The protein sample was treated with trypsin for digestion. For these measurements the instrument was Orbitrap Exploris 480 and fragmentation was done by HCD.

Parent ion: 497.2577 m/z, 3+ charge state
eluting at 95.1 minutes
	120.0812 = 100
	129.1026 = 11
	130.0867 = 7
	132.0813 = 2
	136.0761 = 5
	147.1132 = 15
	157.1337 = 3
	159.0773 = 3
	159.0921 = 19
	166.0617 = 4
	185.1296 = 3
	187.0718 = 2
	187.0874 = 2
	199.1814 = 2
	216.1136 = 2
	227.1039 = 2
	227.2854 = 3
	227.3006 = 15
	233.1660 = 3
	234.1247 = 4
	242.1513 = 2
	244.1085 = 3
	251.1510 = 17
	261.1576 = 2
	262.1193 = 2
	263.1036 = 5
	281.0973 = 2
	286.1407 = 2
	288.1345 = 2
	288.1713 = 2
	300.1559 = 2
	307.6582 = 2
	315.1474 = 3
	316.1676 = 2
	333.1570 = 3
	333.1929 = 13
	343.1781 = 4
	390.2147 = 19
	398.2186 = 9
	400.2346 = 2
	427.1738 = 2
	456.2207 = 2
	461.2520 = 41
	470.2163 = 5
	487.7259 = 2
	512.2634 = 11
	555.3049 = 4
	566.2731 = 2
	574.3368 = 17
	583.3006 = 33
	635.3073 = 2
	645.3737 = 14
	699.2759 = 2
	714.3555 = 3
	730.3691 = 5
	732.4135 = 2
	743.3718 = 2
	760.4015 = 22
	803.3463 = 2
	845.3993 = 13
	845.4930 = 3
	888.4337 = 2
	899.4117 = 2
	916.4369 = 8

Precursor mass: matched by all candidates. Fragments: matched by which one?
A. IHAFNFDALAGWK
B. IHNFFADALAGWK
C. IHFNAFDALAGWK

Option C, IHFNAFDALAGWK.

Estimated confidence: confident, 99%
Fragment annotation: 120.0812 (imm. F), 461.2520 (y4), 583.3006 (b5), 760.4015 (y7), 390.2147 (y3), 159.0921 (imm. W), 251.1510 (b2), 574.3368 (y5), 147.1132 (y1), 645.3737 (y6), 333.1929 (y2), 845.3993 (b7), 512.2634 (b4), 129.1026 (y1-H2O), 398.2186 (b3), 916.4369 (b8), 130.0867 (y1-NH3), 263.1036 (int FD), 730.3691 (b6), 470.2163 (int HFNA), 234.1247 (int FN-CO), 555.3049 (a5), 244.1085 (int GW), 333.1570 (int FNA), 159.0773 (int DA-CO), 157.1337 (int AL-CO), 185.1296 (int AL), 315.1474 (int AGW), 242.1513 (int LAG), 216.1136 (int GW-CO), 743.3718 (y7-NH3), 262.1193 (int FN), 300.1559 (int DAL), 187.0718 (int DA), 899.4117 (b8-NH3), 316.1676 (y2-NH3), 566.2731 (b5-NH3), 888.4337 (a8)